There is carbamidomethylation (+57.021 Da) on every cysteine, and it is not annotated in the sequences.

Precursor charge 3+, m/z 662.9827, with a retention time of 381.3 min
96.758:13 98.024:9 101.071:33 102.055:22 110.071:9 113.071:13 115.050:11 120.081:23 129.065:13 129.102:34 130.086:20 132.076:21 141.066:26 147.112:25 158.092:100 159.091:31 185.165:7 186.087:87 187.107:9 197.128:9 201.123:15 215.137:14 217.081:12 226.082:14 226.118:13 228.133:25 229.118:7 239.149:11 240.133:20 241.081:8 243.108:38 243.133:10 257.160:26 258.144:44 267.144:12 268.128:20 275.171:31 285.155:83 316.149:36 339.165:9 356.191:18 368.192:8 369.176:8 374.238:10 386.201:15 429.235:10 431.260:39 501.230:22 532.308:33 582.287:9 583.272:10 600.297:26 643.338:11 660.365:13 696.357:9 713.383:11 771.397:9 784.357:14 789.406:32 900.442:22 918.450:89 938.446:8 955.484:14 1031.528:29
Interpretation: HGIDVFDWQNLGDDISR 0.60 or anything else 0.40
Fragment ions:
158.09: y1-NH3
101.07: Q immonium
159.09: W immonium
120.08: F immonium
784.36: b7
110.07: H immonium
Likely co-fragmented peptide: NAVTDVLNQIEEQTGVQK/3 at m/z 662.68, with y1 147.11, b2 186.09, y2 275.17, b3 285.16, y3 374.24, b4 386.20, y4 431.26, b5 501.23, y5 532.31, b6 600.30, y6 660.37, b7 713.38, y7 789.41, y8 918.45, b9 955.48

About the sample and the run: The sample was sourced from Trichoplax sp. H2. Recorded for this sample: material: whole animals. The peptides result from digestion with trypsin. Precursors were fragmented using HCD; instrument: Q Exactive.